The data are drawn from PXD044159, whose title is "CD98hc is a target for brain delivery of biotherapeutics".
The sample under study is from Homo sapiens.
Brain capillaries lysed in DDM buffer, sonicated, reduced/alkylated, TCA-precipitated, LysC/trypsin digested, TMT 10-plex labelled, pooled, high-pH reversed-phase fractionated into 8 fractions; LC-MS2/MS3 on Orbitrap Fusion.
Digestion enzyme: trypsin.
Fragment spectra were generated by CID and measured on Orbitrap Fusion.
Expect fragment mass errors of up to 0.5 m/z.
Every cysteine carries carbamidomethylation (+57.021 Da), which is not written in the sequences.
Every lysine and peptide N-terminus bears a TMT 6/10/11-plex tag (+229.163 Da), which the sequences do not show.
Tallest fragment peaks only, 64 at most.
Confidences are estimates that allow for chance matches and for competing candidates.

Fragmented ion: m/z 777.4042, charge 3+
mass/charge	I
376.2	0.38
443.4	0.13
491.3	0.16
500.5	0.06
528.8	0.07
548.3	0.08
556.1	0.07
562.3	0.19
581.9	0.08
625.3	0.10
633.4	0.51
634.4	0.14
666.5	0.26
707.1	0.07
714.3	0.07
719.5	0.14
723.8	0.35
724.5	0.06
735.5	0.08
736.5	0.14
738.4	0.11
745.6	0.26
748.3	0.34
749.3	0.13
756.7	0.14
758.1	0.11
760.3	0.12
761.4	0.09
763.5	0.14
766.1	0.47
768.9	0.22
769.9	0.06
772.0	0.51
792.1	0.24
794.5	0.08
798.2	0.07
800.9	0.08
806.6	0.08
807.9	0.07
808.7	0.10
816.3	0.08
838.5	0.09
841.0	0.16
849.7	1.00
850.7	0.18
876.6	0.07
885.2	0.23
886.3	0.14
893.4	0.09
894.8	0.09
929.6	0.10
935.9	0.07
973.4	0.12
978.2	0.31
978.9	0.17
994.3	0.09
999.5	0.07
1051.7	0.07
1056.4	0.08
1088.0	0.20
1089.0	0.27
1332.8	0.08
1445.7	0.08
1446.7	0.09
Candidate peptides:
* RGFGFVYFQNHDAADK, probability 0.99
Formula: C102[13C]8H158N26[15N]2O28 | Calculated monoisotopic mass: 2329.2009 Da | Precursor mass error: -4.4 ppm | Bond coverage: 11 of 15 | Neutral mass: 2329.191 Da
Matched peaks: 376.2 (y1); 491.3 (y2); 500.5 (y7++); 528.8 (b7++); 562.3 (y3); 633.4 (y4); 634.4 (y4 isotope); 666.5 (b9++); 714.3 (b10-H2O++); 719.5 (y10++); 723.8 (b10++); 748.3 (y5); 749.3 (y5 isotope); 768.9 (y11++); 792.1 (b11++); 794.5 (b5); 849.7 (b12++); 885.2 (b13++); 893.4 (b6); 973.4 (y15++); 978.2 (b15++); 999.5 (y7); 1056.4 (b7); 1445.7 (b10)